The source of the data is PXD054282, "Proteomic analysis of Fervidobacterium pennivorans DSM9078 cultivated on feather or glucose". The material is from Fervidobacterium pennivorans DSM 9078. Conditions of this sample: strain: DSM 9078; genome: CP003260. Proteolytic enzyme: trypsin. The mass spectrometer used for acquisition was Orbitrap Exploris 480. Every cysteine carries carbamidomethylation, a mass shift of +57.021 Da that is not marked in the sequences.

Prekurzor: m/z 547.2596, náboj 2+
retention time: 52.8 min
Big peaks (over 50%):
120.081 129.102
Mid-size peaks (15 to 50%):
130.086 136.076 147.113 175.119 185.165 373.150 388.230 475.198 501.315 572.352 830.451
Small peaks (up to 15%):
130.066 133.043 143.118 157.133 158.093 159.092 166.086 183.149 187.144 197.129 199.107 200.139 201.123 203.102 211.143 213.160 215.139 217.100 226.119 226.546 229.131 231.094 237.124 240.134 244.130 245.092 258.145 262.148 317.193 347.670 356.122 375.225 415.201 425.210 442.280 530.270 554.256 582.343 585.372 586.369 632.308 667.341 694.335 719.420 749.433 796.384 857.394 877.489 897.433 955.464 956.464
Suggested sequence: unidentified